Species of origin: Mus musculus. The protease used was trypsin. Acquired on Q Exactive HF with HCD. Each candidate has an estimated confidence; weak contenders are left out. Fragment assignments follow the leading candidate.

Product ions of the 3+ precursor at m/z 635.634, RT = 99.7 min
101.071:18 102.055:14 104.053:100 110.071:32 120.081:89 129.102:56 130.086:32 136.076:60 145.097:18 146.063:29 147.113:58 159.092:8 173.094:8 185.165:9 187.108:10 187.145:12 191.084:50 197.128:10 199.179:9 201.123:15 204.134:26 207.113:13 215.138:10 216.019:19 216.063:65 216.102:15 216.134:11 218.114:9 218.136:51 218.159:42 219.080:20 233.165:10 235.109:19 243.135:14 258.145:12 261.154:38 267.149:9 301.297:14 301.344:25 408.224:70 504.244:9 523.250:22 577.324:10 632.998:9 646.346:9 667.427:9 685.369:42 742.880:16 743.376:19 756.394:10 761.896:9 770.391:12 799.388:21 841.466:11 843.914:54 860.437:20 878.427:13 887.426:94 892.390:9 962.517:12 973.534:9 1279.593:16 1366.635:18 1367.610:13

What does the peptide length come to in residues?
It has 17 residues.

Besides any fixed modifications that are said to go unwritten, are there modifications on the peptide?
No, none to report.

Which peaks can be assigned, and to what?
[(104.05, "M immonium"), (120.08, "F immonium"), (129.10, "y1-H2O"), (130.09, "y1-NH3"), (136.08, "Y immonium"), (147.11, "y1"), (187.11, "y2-NH3"), (191.08, "a2"), (204.13, "y2"), (219.08, "b2"), (261.15, "y3"), (408.22, "y4"), (523.25, "y5"), (685.37, "y12 2+"), (742.88, "y13 2+"), (743.38, "y13 2+ isotope"), (843.91, "y15 2+"), (878.43, "y16-H2O 2+"), (887.43, "y16 2+")]

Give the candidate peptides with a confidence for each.
1. MSSDDGIRMLYLDFGGK (confidence 0.99)

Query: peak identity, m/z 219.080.
mz=219.080; ion=b2; description=the first 2 residues (MS), charge 1+